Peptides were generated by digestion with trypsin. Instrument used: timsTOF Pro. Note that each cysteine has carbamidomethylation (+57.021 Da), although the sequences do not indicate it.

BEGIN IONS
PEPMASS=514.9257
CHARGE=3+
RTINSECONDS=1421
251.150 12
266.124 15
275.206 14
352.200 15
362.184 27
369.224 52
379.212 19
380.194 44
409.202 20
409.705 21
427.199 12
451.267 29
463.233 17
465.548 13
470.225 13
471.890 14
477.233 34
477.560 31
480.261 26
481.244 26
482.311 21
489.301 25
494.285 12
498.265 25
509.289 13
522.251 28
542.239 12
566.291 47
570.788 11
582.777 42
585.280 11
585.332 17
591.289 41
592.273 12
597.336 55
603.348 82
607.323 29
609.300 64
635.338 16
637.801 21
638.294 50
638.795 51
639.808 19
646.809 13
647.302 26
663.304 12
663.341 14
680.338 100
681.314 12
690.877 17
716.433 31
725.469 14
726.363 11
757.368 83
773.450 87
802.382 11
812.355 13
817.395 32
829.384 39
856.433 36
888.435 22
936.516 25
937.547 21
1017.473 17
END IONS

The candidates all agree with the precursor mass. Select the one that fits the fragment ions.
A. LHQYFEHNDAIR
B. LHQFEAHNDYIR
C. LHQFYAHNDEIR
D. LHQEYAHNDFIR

B, sequence LHQFEAHNDYIR.

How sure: 90%
Peak labels: 451.267 [y3] | 566.291 [y4] | 680.338 [y5] | 817.395 [y6] | 409.202 [y6++] | 888.435 [y7] | 1017.473 [y8] | 582.777 [y9++] | 646.809 [y10++] | 251.150 [b2] | 379.212 [b3] | 726.363 [b6] | 663.304 [y5-NH3] | 637.801 [y10-H2O++] | 362.184 [b3-NH3] | 638.294 [b5-NH3] | 542.239 [int HQFE]
Apparently also in the isolation window: TAVCDIPPR, charge 2, m/z 514.76; its peaks: 369.224 [y3] | 482.311 [y4] | 597.336 [y5] | 757.368 [y6] | 856.433 [y7]